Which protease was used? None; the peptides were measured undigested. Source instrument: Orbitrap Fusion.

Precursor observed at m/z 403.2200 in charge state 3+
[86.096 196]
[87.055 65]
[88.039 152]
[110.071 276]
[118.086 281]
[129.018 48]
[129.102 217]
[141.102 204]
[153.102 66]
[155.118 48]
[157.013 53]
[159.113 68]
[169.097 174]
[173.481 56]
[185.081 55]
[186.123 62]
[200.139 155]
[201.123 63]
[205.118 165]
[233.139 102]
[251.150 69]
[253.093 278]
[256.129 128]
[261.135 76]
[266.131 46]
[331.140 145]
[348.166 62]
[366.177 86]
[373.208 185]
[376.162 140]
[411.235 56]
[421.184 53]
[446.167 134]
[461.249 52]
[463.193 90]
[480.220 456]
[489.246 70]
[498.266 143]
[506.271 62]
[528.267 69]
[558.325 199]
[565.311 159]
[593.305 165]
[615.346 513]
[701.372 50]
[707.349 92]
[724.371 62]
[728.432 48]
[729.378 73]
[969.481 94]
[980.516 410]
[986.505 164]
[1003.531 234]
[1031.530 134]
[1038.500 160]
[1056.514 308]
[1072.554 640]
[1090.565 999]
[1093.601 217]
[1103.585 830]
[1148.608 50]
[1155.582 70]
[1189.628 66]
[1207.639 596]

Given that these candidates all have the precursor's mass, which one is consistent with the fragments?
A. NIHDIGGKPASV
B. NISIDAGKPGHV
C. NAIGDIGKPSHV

NIHDIGGKPASV (A). Counting the matched b and y ions gives 13 for A, 4 for B and 3 for C.

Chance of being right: 99%
Matched peaks: b11 at 1090.565 | b11-H2O at 1072.554 | precursor at 1207.639 | y7 at 615.346 | b4 at 480.220 | y10 at 980.516 | y1 at 118.086 | internal-HD at 253.093 | H immonium at 110.071 | b10 at 1003.531 | y11 at 1093.601 | internal-PA-CO at 141.102 | y6 at 558.325 | L/I immonium at 86.096 | y4 at 373.208 | internal-PA at 169.097 | b5 at 593.305 | y2 at 205.118 | b10-NH3 at 986.505 | a5 at 565.311 | a2 at 200.139 | D immonium at 88.039 | internal-PAS at 256.129 | b7 at 707.349 | b4-NH3 at 463.193 | internal-IHD at 366.177 | internal-IH at 251.150 | a1 at 87.055 | internal-GK at 186.123 | b3-NH3 at 348.166 | y8 at 728.432